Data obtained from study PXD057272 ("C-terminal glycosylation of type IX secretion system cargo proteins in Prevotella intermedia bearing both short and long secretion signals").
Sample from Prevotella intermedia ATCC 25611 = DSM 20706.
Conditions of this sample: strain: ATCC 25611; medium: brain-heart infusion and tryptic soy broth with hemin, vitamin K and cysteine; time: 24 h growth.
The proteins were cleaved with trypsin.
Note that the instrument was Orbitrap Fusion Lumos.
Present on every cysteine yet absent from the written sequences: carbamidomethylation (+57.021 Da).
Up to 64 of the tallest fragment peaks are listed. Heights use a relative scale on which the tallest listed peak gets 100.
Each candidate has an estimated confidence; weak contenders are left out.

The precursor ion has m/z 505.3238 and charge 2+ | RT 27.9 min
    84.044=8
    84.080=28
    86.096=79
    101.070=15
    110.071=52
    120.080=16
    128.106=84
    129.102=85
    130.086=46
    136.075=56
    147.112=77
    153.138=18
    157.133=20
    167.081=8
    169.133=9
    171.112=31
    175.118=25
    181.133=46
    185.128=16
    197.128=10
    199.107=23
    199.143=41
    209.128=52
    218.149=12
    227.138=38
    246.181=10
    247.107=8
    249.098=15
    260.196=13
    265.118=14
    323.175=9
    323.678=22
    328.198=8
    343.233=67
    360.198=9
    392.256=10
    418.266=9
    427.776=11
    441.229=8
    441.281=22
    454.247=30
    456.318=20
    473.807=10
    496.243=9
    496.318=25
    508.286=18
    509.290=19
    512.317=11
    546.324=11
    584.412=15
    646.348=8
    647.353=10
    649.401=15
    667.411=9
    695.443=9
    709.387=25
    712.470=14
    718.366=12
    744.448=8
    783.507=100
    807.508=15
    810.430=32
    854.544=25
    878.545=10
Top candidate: [Acetyl]-LAAQKLPVK
P(correct): 85%
Modifications: acetylation on the N-terminus; Monoisotopic mass: 1008.6332 Da; Precursor error: -0.1 ppm; Cleavages seen: 8 of 8; Observed mass: 1008.633 Da
Fragment matches:
    84.044=8 "imm. Q-NH3"
    84.080=28 "imm. K-NH3"
    86.096=79 "imm. L/I"
    101.070=15 "imm. Q"
    110.071=52 "none"
    120.080=16 "none"
    128.106=84 "a(1)"
    129.102=85 "y(1)-H2O"
    130.086=46 "y(1)-NH3"
    136.075=56 "none"
    147.112=77 "y(1)"
    153.138=18 "none"
    157.133=20 "none"
    167.081=8 "none"
    169.133=9 "internal-PV-CO"
    171.112=31 "none"
    175.118=25 "none"
    181.133=46 "none"
    185.128=16 "none"
    197.128=10 "internal-PV"
    199.107=23 "none"
    199.143=41 "a(2)"
    209.128=52 "b(2)-H2O"
    218.149=12 "none"
    227.138=38 "b(2)"
    246.181=10 "y(2)"
    247.107=8 "none"
    249.098=15 "none"
    260.196=13 "none"
    265.118=14 "none"
    323.175=9 "none"
    323.678=22 "none"
    328.198=8 "internal-AQK"
    343.233=67 "y(3)"
    360.198=9 "none"
    392.256=10 "y(7)++"
    418.266=9 "none"
    427.776=11 "y(8)++"
    441.229=8 "none"
    441.281=22 "internal-AQKL"
    454.247=30 "none"
    456.318=20 "y(4)"
    473.807=10 "none"
    496.243=9 "none"
    496.318=25 "precursor-H2O++"
    508.286=18 "none"
    509.290=19 "none"
    512.317=11 "none"
    546.324=11 "none"
    584.412=15 "y(5)"
    646.348=8 "none"
    647.353=10 "none"
    649.401=15 "b(6)-H2O"
    667.411=9 "b(6)"
    695.443=9 "y(6)-NH3"
    709.387=25 "none"
    712.470=14 "y(6)"
    718.366=12 "none"
    744.448=8 "none"
    783.507=100 "y(7)"
    807.508=15 "none"
    810.430=32 "none"
    854.544=25 "y(8)"
    878.545=10 "none"